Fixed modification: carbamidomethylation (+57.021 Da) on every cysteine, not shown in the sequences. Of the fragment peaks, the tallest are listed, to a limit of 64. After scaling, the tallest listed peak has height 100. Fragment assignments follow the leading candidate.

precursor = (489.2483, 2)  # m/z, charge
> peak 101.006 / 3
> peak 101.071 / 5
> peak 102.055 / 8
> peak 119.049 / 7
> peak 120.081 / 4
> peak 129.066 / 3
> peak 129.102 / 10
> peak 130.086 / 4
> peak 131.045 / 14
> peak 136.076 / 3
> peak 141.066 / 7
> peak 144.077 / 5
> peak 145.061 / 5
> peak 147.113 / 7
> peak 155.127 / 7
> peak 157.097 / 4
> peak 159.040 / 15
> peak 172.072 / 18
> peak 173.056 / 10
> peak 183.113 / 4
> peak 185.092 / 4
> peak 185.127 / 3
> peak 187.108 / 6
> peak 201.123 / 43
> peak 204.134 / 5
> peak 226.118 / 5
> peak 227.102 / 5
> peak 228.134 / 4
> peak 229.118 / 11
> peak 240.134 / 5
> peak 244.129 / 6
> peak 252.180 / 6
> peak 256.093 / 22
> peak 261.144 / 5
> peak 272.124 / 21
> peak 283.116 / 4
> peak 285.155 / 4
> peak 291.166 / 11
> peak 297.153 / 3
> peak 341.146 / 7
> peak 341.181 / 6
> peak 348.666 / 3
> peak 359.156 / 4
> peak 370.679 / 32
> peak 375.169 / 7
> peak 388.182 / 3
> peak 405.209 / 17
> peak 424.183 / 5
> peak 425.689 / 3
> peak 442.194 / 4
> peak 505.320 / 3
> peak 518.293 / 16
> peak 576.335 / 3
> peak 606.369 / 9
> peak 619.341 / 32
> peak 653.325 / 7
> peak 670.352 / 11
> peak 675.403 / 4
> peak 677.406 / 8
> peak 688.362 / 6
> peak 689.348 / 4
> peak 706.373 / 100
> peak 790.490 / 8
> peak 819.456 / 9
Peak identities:
147.113	y1 +K
204.134	y2 +G
291.166	y3 +S
405.209	y4 +N
518.293	y5 +L
619.341	y6 +T
706.373	y7 +S
819.456	y8 +I
159.040	b1 +[Carbamyl]-D
272.124	b2 +I
359.156	b3 +S
129.102	y1-H2O
130.086	y1-NH3
187.108	y2-NH3
388.182	y4-NH3
688.362	y7-H2O
689.348	y7-NH3
341.146	b3-H2O
442.194	b4-H2O
131.045	a1
244.129	a2
145.061	internal-SG
183.113	internal-IS-H2O
201.123	internal-IS
228.134	internal-LN
ID: [Carbamyl]-DISTLNSGK
Confidence: confident
Lower-ranked matches: none in contention
PTMs: carbamylation on the N-terminus; Error: -0.5 ppm; Bond coverage: 8 of 8; Protein match: Dolichyl-diphosphooligosaccharide--protein glycosyltransferase subunit 1 (RPN1, P04843); Protein positions: 508-516; Order not fixed by the main ion series: none

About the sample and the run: The biological source of the sample is Homo sapiens. Sample details: material: cells; strain: 143B.TK- and its rho0 derivative (mixed); method: SILAC labelling, Q Exactive; silac mix: rho0 cells versus parental 143B.TK- cells. Digestion protease: trypsin. Fragmentation | HCD.